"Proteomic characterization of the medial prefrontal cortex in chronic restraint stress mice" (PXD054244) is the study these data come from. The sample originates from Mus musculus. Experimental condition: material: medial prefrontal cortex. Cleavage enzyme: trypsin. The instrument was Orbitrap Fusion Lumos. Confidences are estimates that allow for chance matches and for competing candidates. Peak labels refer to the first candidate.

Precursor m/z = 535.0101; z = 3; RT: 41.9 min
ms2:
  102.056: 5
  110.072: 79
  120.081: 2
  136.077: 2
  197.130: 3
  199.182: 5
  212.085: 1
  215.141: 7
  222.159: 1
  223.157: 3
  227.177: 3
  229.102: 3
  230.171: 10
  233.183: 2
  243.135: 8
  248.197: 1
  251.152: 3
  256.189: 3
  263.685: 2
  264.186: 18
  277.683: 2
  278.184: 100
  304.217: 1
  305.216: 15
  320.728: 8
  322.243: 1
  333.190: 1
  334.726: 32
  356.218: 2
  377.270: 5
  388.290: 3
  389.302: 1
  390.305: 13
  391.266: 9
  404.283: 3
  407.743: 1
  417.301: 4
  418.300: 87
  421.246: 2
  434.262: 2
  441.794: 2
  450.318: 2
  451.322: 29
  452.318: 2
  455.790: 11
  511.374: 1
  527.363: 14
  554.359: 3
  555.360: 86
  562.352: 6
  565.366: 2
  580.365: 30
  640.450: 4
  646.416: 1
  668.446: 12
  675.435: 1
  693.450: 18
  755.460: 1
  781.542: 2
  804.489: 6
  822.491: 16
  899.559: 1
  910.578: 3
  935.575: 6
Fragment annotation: b2++ (278.184), b1 (418.300), b2 (555.360), immonium H (110.072), b3++ (334.726), y2 (580.365), y1 (451.322), y3 (693.450), y4 (822.491), intact tag (305.216), a2 (527.363), a1 (390.305), b3 (668.446), b5++ (455.790), b4++ (391.266), internal-LE (243.135), internal-LE-CO (215.141), y5 (935.575), y4-H2O (804.489), y2-H2O (562.352), internal-LL-CO (199.182), immonium E (102.056), a3 (640.450), internal-HL-CO (223.157), internal-LL (227.177), b5 (910.578), internal-HL (251.152), internal-LLE (356.218), y3-H2O (675.435)
Rank 1: [TMTpro]-IHLLELEK[TMTpro] (prob. 50%); [TMTpro]-LHIIELEK[TMTpro] (prob. 50%)
Leucine and isoleucine cannot be told apart here.
Measured neutral mass: 1602.008 Da